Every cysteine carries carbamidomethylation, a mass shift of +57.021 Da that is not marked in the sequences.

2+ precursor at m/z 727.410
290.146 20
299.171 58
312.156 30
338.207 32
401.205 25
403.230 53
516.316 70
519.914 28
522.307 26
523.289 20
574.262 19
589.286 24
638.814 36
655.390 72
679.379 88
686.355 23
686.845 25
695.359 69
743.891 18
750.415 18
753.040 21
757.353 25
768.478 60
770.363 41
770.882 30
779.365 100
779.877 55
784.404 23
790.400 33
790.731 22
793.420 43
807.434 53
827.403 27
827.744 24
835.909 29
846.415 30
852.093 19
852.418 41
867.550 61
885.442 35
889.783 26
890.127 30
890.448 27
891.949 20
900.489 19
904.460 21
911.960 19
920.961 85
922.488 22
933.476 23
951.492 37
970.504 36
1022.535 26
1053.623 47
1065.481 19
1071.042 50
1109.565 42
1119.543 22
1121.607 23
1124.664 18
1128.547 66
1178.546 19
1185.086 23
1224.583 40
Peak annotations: 655.390 y6, 768.478 y7, 867.550 y8, 1053.623 y9, 1124.664 y10, 401.205 b4, 686.355 b6, 312.156 b3-H2O
Interpretation: DTLAWVLPLGVNR, fairly confident, 90%
Modified residues: none | Molecular formula: C67H108N18O18 | Calculated monoisotopic mass: 1452.8089 Da | Protein match: Uncharacterized protein (MXAN_5175, Q1D1Z5) | Order not shown by the fragments: D1-L3, P8-R13

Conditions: The material is from Myxococcus xanthus DK 1622. Sample conditions: strain: DK1622 background; material: cells. Peptides were produced with trypsin as the protease. MS instrument: Orbitrap Exploris 480 | fragmentation: HCD.